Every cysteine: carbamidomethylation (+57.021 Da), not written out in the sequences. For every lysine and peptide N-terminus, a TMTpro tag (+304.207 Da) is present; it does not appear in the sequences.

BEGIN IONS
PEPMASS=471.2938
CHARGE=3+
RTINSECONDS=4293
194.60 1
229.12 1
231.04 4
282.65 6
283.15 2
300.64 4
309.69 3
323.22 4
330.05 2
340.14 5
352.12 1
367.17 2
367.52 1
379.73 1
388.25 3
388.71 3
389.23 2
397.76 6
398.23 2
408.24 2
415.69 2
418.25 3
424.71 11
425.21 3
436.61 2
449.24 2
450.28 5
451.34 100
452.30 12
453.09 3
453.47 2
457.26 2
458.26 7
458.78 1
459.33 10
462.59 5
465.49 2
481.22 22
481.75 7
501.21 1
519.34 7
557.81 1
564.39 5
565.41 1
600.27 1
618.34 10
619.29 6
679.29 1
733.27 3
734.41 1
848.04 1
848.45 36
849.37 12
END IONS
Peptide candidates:
1) LTVDDLK [near certain, 99%]
Calculated mass: 1410.8579 Da
Fragment matches:
- y1, 451.34
- b5, 848.45
- b6++, 481.22
- y1 isotope, 452.30
- b5 isotope, 849.37
- b5++, 424.71
- b3, 618.34
- b2, 519.34
- y2++, 282.65
- y4++, 397.76
- y2, 564.39
- b1, 418.25
- y4-H2O++, 388.71
- b4++, 367.17
- y2 isotope, 565.41

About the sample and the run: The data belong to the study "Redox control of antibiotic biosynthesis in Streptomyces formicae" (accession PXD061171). The material is from Streptomyces formicae. Sample details: material: whole-cell biomass; medium: SFM agar; time: 5 days growth. Enzyme used for proteolysis: trypsin. MS2 spectra: CID, acquired on Orbitrap Eclipse. Expect fragment mass errors of up to 0.5 m/z.